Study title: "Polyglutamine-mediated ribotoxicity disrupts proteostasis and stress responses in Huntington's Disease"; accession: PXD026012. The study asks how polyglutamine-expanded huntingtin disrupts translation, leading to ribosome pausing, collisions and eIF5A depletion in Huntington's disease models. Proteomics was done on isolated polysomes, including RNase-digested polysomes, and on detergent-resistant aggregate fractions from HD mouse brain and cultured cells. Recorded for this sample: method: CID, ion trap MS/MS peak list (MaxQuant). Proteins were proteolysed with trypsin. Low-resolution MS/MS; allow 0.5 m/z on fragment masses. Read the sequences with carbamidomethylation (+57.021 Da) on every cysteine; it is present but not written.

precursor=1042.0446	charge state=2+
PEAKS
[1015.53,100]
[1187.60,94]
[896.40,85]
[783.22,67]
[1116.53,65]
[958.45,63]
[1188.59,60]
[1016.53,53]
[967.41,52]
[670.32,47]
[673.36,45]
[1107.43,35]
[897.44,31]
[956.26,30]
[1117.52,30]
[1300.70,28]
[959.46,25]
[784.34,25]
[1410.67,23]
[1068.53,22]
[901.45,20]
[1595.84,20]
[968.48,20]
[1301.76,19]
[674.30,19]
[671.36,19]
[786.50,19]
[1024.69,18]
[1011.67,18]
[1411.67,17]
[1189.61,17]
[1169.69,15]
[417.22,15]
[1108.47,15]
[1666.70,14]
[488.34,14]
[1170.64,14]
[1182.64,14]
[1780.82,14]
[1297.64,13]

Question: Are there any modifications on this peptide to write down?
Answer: Modified: yes (carbamylation on the N-terminus).

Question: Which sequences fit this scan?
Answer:
* [+43.0058]-EANLQALIATGGDINAAIER - 90%

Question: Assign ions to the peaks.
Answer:
ion	m/z
y3	417.22
y4	488.34
b6	670.32
b6 iso1	671.36
y6	673.36
y6 iso1	674.30
b7	783.22
b7 iso1	784.34
y7	786.50
b8	896.40
b8 iso1	897.44
y8	901.45
y19(2+)	956.26
y9	958.45
y9 iso1	959.46
b9	967.41
b9 iso1	968.48
y10	1015.53
y10 iso1	1016.53
b10	1068.53
y11	1116.53
y11 iso1	1117.52
b12	1182.64
y12	1187.60
y12 iso1	1188.59
b13	1297.64
y13	1300.70
y13 iso1	1301.76
b14	1410.67
b14 iso1	1411.67
b16 or y16-NH3	1595.84
b17	1666.70

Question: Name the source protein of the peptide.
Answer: Ubiquilin-4 (UBQLN4, Q9NRR5, Homo sapiens), residues 575 to 594; it is shared, with other genes numbering 5.

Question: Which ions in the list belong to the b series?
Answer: b6, b7, b8, b9, b10, b12, b13, b14 and b17.

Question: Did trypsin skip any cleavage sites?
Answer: It has none.

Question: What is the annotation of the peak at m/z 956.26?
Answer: The peak at m/z 956.26 comes from y19(2+), that is, the last 19 residues (ANLQALIATGGDINAAIER), charge 2+.